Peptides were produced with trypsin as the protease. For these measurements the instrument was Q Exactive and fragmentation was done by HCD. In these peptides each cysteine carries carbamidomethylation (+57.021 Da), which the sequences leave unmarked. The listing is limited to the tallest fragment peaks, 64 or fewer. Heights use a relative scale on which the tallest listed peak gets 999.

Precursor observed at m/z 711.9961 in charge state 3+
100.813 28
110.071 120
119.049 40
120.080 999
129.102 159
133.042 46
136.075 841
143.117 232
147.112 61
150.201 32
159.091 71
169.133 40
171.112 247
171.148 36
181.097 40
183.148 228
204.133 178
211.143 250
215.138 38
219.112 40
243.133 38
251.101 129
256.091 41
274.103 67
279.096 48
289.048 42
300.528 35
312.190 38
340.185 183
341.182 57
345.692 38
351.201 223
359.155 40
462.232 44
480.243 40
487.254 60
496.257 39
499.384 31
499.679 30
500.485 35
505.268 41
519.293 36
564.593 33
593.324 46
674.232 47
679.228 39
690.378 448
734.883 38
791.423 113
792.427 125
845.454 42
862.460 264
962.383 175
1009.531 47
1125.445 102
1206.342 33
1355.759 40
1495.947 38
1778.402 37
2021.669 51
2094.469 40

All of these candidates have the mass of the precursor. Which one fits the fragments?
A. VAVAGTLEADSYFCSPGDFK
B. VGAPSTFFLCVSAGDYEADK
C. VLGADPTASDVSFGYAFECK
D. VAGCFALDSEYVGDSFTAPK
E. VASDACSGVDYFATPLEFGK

Option E. The counts of b and y ions that match are 2 for A, 1 for B, 1 for C, 2 for D and 14 for E.

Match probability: 99%
Explained peaks:
120.080  imm(F)
129.102  y(1)-H2O
133.042  imm(C(cam))
136.075  imm(Y)
143.117  a(2)
147.112  y(1)
171.112  b(2)
183.148  int(PL-CO)
204.133  y(2)
211.143  int(PL)
215.138  int(LE-CO)
219.112  int(FA)
243.133  int(LE)
251.101  int(DY-CO)
256.091  int(ASD-H2O)
274.103  int(ASD)
279.096  int(DY)
312.190  int(TPL)
340.185  int(PLE)
345.692  y(6)++
351.201  y(3)
359.155  int(SGVD)
462.232  y(4)-H2O
480.243  y(4)
487.254  int(PLEF)
505.268  y(9)++
593.324  y(5)
690.378  y(6)
791.423  y(7)
862.460  y(8)
962.383  b(10)
1009.531  y(9)
1125.445  b(11)